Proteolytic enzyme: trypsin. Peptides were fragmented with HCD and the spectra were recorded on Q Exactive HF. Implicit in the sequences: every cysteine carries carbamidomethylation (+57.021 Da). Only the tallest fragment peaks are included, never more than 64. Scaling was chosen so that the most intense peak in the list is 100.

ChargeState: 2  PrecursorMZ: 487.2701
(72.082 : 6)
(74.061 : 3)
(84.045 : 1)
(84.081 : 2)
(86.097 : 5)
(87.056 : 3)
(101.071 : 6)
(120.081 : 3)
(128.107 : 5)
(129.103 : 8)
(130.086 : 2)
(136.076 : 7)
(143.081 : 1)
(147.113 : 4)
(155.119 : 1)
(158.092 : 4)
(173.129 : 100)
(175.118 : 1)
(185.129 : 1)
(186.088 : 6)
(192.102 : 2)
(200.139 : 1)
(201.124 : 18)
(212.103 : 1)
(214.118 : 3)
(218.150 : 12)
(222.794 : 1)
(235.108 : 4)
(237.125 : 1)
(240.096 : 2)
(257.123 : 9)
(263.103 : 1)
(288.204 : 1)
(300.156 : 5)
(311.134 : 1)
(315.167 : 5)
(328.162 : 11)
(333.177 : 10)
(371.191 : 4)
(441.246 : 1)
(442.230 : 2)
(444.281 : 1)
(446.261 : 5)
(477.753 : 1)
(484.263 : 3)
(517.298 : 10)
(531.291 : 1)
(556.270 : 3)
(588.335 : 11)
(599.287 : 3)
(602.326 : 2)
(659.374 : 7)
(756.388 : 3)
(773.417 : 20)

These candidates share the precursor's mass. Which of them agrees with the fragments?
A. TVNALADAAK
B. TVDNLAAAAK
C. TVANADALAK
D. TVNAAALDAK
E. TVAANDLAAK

D (TVNAAALDAK). Looking at matched b and y ions, we get 8 for A, 5 for B, 7 for C, 11 for D and 6 for E.

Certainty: very strong
Annotation: 147.113 = y1 | 218.150 = y2 | 333.177 = y3 | 446.261 = y4 | 517.298 = y5 | 588.335 = y6 | 659.374 = y7 | 773.417 = y8 | 201.124 = b2 | 315.167 = b3 | 756.388 = b8 | 129.103 = y1-H2O | 130.086 = y1-NH3 | 200.139 = y2-H2O | 74.061 = a1 | 173.129 = a2 | 143.081 = int AA | 158.092 = int NA-CO | 185.129 = int AL | 186.088 = int NA | 214.118 = int VN | 257.123 = int NAA | 300.156 = int ALD | 328.162 = int NAAA | 371.191 = int AALD | 72.082 = immonium V | 84.081 = immonium K-NH3 | 86.097 = immonium L/I | 87.056 = immonium N